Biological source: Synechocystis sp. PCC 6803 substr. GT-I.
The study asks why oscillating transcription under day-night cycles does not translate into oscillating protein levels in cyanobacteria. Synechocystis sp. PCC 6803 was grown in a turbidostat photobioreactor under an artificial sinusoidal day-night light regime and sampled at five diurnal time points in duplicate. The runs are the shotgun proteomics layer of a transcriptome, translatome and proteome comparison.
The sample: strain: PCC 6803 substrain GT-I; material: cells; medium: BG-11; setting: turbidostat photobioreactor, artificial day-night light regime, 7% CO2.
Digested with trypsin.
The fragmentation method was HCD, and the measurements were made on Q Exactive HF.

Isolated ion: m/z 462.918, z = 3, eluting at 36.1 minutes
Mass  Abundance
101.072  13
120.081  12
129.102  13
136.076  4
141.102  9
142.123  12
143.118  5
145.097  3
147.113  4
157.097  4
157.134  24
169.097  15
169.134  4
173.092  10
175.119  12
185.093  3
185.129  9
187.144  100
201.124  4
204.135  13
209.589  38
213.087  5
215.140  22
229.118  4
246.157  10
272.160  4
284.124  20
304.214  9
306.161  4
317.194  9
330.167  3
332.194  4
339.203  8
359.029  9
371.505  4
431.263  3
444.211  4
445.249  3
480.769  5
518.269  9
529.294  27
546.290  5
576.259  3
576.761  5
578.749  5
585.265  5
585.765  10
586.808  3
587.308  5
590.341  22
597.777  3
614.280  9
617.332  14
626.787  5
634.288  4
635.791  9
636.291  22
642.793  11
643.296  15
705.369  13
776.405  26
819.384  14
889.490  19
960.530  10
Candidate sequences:
1. TLDPALADTRWK - 99%
Intensity explained: 41% | Backbone bonds with an ion: 8 of 11 | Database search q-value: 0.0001 | Protein: IMP dehydrogenase subunit (guaB, P73853) | Residues: 28-39 | Species: Synechocystis sp. | Observed mass: 1385.732 Da | Order not shown by the fragments: T1-L2, T9-W11
Fragment ions:
129.102 → y1-H2O
147.113 → y1
187.144 → a2
215.140 → b2
284.124 → internal-DPA
330.167 → b3
445.249 → y7++
480.769 → y8++
529.294 → y9++
586.808 → y10++
587.308 → y10++ isotope
590.341 → y4
705.369 → y5
776.405 → y6
889.490 → y7
960.530 → y8